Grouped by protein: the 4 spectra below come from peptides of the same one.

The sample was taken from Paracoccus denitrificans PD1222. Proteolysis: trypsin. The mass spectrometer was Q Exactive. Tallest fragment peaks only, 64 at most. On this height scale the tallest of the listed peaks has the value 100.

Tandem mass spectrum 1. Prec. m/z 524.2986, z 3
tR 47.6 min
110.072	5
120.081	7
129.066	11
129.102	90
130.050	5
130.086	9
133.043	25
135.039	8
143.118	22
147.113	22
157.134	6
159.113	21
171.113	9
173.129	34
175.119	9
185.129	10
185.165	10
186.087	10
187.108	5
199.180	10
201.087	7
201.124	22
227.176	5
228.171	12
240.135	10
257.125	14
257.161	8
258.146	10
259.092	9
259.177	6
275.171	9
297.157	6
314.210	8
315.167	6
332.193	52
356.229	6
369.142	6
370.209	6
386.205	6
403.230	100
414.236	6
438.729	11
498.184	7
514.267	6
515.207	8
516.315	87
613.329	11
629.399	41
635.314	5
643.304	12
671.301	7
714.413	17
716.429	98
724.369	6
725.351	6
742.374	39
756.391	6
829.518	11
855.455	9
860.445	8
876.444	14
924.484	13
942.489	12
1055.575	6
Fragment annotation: y4+ (403.23), y7+ (716.43), y1-H2O+ (129.10), y5+ (516.32), y3+ (332.19), y6+ (629.40), b7+ (742.37), int LS-CO (173.13), y1+ (147.11), int LS (201.12), int QGA (257.13), b9-H2O+ (924.48), b9+ (942.49), b2+ (228.17), int GA (129.07), b6+ (613.33), y8+ (829.52), y2-NH3+ (258.15), int QG (186.09), int LI-CO (199.18), int IA (185.13), y2+ (275.17), b8+ (855.46), y1-NH3+ (130.09), int EE (259.09), y2-H2O+ (257.16), int LSL (314.21), int AE (201.09), b10+ (1055.58), b3+ (356.23), int IAGQ (370.21), b7-H2O+ (724.37), y4-NH3+ (386.21), int IA-CO (157.13), b7-NH3+ (725.35), y3-NH3+ (315.17), int LI (227.18)
Plausible peptides:
1. VKQGAEELSLIAGQK (secure)

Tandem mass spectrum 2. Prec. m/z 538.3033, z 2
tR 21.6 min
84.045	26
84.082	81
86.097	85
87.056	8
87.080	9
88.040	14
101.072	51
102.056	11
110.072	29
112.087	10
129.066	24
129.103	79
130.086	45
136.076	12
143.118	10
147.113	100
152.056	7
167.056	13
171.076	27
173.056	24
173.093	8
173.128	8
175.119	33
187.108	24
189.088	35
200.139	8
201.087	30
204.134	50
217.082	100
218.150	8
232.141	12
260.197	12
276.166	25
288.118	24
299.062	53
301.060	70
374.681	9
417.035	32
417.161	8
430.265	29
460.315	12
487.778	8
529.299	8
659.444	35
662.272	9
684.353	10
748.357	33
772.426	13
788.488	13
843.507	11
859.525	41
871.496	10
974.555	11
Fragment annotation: b2+ (217.08), y1+ (147.11), imm L/I (86.10), imm K-NH3 (84.08), y1-H2O+ (129.10), y1-NH3+ (130.09), y8+ (859.53), y6+ (659.44), a2+ (189.09), y8++ (430.27), imm E-H2O (84.05), b3+ (288.12), imm D (88.04), y7+ (788.49), y4+ (460.32), y2+ (260.20), y9+ (974.56), imm E (102.06), precursor-H2O++ (529.30), b4+ (417.16), y9++ (487.78)
Plausible peptides:
1. TDAEAKSLLK (secure)

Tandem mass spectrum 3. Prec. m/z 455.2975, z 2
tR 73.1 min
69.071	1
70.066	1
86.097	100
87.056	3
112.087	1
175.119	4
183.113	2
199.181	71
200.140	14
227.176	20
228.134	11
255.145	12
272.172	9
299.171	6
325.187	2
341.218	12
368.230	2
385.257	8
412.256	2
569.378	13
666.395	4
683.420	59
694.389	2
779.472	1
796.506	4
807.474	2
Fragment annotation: imm L/I (86.10), a2+ (199.18), y6+ (683.42), b2+ (227.18), int IN-CO (200.14), y5+ (569.38), b3+ (341.22), y2-NH3+ (255.15), int IN (228.13), y2+ (272.17), y3+ (385.26), int NIA (299.17), y6-NH3+ (666.40), y7+ (796.51), y1+ (175.12), imm N (87.06), int INIA (412.26), y3-NH3+ (368.23), imm P (70.07), y7-NH3+ (779.47), imm R-NH3 (112.09)
Plausible peptides:
1. LINIALPR (secure)

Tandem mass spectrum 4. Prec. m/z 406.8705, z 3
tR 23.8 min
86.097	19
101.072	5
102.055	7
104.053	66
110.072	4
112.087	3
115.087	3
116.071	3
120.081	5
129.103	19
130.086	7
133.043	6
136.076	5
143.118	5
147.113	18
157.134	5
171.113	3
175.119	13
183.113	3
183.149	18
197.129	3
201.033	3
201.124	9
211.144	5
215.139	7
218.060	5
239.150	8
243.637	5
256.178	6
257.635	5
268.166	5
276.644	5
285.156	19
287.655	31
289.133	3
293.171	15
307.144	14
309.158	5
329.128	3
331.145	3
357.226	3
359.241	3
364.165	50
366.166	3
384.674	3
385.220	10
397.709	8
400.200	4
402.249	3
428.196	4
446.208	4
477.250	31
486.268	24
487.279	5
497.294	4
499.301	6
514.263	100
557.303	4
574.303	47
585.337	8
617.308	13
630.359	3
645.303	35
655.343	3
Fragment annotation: b4+ (514.26), imm M (104.05), y3+ (364.17), y5+ (574.30), b5+ (645.30), y5++ (287.66), y4+ (477.25), a4+ (486.27), imm L/I (86.10), y1-H2O+ (129.10), y1+ (147.11), int PL-CO (183.15), y2+ (307.14), a5+ (617.31), b3+ (385.22), b2-NH3+ (239.15), y1-NH3+ (130.09), imm E (102.06), imm C(cam) (133.04), b2+ (256.18), b4++ (257.64), int GC(+57.02) (218.06), int PL (211.14), b2-NH3++ (120.08), int LG-CO (143.12), int PLG (268.17), int PLGC(+57.02) (428.20), imm R-NH3 (112.09), int LGC(+57.02) (331.15), y2-H2O+ (289.13), a3+ (357.23), int LG (171.11)
Plausible peptides:
1. VREEMPLGC(+57.02)K (secure)

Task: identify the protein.
Large ribosomal subunit protein uL5 (rplE, A1B039).

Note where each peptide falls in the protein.
VKQGAEELSLIAGQK (57-71), VREEMPLGCK (86-95), LINIALPR (110-117), TDAEAKSLLK (169-178).

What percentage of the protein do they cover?
23% (43 of 186 residues).